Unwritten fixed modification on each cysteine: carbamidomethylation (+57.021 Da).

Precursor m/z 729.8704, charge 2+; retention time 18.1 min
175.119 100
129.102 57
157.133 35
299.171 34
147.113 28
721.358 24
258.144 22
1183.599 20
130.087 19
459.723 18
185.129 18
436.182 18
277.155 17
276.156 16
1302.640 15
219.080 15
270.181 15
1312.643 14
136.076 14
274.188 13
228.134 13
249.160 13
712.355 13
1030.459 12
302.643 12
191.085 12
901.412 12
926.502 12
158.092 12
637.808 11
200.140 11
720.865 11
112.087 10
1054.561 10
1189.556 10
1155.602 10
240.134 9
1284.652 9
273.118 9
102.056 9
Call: GVILEREEQEEK
Conf.: highly likely, 90%
Molecular formula: C61H103N17O24
Calculated mass: 1457.7362 Da
Precursor error: -6.8 ppm
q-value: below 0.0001
Source protein: Expressed conserved protein (EmuJ_000154700, A0A087VZR9)
Organism: Echinococcus multilocularis
Peaks accounted for: [(147.113, "y(1) +K"), (276.156, "y(2) +E"), (1189.556, "y(9)"), (1302.640, "y(10) +I"), (270.181, "b(3) +GVI"), (926.502, "b(8)"), (1054.561, "b(9) +Q"), (1183.599, "b(10) +E"), (1312.643, "b(11) +E"), (130.087, "y(1)-17"), (258.144, "y(2)-18"), (1284.652, "y(10)-18"), (129.102, "a(2)"), (1155.602, "a(10)"), (720.865, "precursor-18^2"), (721.358, "precursor-17^2"), (102.056, "immonium E"), (112.087, "immonium R-17")]

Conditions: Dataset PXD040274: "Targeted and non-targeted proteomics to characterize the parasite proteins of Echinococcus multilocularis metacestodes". Source species: Echinococcus multilocularis. Conditions of this sample: material: metacestode vesicle tissue; method: nanoLC C18, Q Exactive, data-dependent label-free. Enzyme used for proteolysis: trypsin. Ion dissociation was performed by HCD.